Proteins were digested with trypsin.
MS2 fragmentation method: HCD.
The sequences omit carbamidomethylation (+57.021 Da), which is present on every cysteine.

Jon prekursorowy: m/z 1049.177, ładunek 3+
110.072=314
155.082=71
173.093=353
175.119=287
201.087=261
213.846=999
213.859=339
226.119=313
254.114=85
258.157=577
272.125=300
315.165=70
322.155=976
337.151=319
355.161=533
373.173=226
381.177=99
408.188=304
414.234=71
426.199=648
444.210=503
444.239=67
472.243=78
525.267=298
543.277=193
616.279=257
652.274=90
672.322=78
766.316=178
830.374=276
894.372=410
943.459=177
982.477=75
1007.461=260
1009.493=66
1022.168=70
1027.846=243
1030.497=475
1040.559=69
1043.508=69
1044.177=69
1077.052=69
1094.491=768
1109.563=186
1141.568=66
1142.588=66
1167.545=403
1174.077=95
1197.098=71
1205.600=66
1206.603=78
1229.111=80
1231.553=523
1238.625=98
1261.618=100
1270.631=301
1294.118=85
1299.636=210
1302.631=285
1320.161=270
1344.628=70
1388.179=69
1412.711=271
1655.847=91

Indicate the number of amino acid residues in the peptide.
Length: 27 residues.

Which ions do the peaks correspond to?
H immonium 110.072, a2 173.093, y1 175.119, b2 201.087, b3-18 254.114, y2-64 258.157, b3 272.125, internal AATA 315.165, y2 322.155, b4-18 355.161, b4 373.173, b5-18 426.199, b5 444.210, b6-18 525.267, b6 543.277, y10^2 616.279, y5 652.274, b7 672.322, y6 766.316, y7-64 830.374, y7 894.372, y8-64 943.459, y8 1007.461, parent-64^3 1027.846, y9-64 1030.497, parent-17^3 1043.508, y9 1094.491, y10-64 1167.545, y10 1231.553, b22-18^2 1238.625, b12 1299.636, y11 1344.628

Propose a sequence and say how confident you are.
EAATAVEQEKEILLEM[Oxidation]IHSIQNSQDM[Oxidation]R [99%]

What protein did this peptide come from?
BAG family molecular chaperone regulator 2 (BAG2, O95816, Homo sapiens), residues 44 to 70.

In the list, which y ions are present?
y1, y2, y5, y6, y7, y8, y9, y10 and y11.

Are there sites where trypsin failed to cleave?
1, on the C-terminal side of K10.

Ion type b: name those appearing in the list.
b2, b3, b4, b5, b6, b7 and b12.